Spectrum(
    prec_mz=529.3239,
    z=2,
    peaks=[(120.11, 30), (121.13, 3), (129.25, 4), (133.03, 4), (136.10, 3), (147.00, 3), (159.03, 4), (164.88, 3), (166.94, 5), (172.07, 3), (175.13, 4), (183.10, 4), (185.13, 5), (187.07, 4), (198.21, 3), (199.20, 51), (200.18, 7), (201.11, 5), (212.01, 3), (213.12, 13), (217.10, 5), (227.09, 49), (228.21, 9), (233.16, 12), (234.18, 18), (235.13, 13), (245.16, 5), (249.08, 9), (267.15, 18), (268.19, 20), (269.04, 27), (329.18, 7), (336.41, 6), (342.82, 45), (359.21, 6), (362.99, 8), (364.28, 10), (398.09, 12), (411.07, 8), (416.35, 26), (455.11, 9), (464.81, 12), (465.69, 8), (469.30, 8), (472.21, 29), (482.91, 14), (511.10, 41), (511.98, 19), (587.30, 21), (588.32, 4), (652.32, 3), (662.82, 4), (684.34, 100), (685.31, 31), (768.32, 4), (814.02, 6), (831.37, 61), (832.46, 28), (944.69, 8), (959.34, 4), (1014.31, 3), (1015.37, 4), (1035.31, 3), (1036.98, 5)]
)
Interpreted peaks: 120.11 (immonium F), 175.13 (y1+), 199.20 (a2+), 227.09 (b2+), 342.82 (y6++), 359.21 (y3+), 416.35 (y7++), 472.21 (y4+), 587.30 (y5+), 588.32 (y5+ iso1), 684.34 (y6+), 685.31 (y6+ iso1), 831.37 (y7+), 832.46 (y7+ iso1)
Possible peptides:
  ILFPDIIAR - 99%
Molecular formula: C51H84N12O12 | Monoisotopic mass: 1056.6332 Da | Explained intensity: 54% | Bonds covered: 6 of 8 | From protein: Melanoma-associated antigen F1 (MAGEF1, Q9HAY2) | Species: Homo sapiens | Neutral mass: 1056.633 Da | Order taken from the database: I7-A8

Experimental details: Source species: Homo sapiens. The sample: treatment: Myc-Trap pull-down (bait ONECUT2-myc); extract: Myc-Trap immunoprecipitate, in-gel tryptic digest. Digestion: trypsin. Recorded on Orbitrap Fusion Lumos. Low-resolution MS/MS; allow 0.5 m/z on fragment masses.